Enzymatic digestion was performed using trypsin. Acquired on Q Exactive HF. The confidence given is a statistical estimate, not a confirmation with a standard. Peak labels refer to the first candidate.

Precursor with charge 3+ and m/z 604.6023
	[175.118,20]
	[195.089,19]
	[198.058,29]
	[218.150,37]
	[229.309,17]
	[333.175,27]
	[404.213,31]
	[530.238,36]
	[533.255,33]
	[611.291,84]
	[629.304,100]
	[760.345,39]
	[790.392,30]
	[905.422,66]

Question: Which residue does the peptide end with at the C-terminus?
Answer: Lysine, K.

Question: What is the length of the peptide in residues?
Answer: 17 amino acid residues.

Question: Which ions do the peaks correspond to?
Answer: y2 +AK (218.150) | y3 +D (333.175) | y4 +A (404.213) | y5 +E (533.255) | y8 +GSL (790.392) | y9 +D (905.422) | b2 +HG (195.089) | b5 +FTS (530.238) | b6 +V (629.304) | b7 +M (760.345) | b6-H2O (611.291)

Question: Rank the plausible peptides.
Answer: HGFTSVMM[+15.9949]DGSLEADAK
Reliability: 98%
Also possible: none found

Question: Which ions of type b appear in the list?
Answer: b2, b5, b6 and b7.